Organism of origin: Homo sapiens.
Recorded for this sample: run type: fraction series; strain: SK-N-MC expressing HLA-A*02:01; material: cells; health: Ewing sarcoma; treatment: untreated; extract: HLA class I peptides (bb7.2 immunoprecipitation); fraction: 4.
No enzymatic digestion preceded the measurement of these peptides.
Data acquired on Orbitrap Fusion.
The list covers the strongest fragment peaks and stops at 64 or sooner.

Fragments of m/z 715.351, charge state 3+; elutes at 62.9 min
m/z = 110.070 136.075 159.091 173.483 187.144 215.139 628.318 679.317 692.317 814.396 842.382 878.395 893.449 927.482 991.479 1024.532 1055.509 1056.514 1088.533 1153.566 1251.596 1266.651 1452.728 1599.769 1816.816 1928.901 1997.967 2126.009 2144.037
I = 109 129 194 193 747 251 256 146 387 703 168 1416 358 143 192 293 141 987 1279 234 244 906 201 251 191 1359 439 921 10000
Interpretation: TLLDQHGQYPIWM[Oxidation]NQRQ, 0.99
Chemical formula: C94H142N28O28S; Calculated monoisotopic mass: 2143.0269 Da; Backbone bonds with an ion: 9 of 16; From protein: Protein LLP homolog (LLPH, Q9BRT6); Residues: 85-101; Organism: Homo sapiens; Neutral mass: 2143.031 Da; Order not fixed by the main ion series: T1-L2, D4-Q8, N14-R16
Ion assignments: 110.070 imm H | 136.075 imm Y | 159.091 imm W | 187.144 a2 | 215.139 b2 | 628.318 y5-CH4SO | 692.317 y5 | 814.396 y6-CH4SO | 878.395 y6 | 893.449 b8 | 927.482 y7-CH4SO | 991.479 y7 | 1024.532 y8-CH4SO | 1056.514 b9 | 1088.533 y8 | 1153.566 b10 | 1251.596 y9 | 1266.651 b11 | 1452.728 b12 | 1599.769 b13 | 1816.816 y14 | 1997.967 b16 | 2144.037 p